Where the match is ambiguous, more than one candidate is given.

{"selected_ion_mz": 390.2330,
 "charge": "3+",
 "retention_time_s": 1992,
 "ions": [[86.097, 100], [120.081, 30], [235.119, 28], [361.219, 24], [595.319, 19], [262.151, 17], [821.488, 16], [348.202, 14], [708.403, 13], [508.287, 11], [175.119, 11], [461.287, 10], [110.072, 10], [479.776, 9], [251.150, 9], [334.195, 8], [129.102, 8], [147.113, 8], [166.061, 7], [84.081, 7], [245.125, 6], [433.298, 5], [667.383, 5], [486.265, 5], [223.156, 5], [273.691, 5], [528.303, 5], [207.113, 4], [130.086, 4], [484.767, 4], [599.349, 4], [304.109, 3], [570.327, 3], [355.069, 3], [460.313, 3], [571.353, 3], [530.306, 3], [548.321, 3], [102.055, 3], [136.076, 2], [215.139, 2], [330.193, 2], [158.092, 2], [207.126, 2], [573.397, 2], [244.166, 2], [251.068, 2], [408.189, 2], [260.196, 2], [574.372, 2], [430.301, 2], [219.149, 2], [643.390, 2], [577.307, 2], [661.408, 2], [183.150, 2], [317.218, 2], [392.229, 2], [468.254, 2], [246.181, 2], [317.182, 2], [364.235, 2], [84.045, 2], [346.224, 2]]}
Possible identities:
* IPHLISFVSR - confident
Elemental formula: C55H89N15O13; Calculated mass: 1167.6764 Da; Error: +0.6 ppm; Cleavages seen: 9 of 9; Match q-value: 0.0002
Ion assignments:
* 86.097 = imm. L/I
* 110.072 = imm. H
* 120.081 = imm. F
* 158.092 = y1-NH3
* 175.119 = y1
* 183.150 = a2
* 207.126 = int PH-CO
* 223.156 = int HL-CO
* 235.119 = int PH
* 245.125 = y2-NH3
* 251.150 = int HL
* 262.151 = y2
* 330.193 = b3-H2O
* 348.202 = b3
* 361.219 = y3
* 364.235 = int HLI
* 461.287 = b4
* 479.776 = y8²⁺
* 508.287 = y4
* 528.303 = y9²⁺
* 548.321 = int PHLIS
* 574.372 = b5
* 577.307 = y5-H2O
* 595.319 = y5
* 643.390 = b6-H2O
* 661.408 = b6
* 708.403 = y6
* 821.488 = y7

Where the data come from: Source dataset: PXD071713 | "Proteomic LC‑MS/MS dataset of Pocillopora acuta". The sample analysed here came from Pocillopora acuta. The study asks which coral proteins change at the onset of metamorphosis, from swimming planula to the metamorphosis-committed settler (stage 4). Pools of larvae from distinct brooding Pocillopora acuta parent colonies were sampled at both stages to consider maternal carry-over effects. Experimental condition: material: whole larvae (pool of 10); time: stage 4 settler. The protease here was trypsin. Run on Q Exactive HF, fragmented with HCD.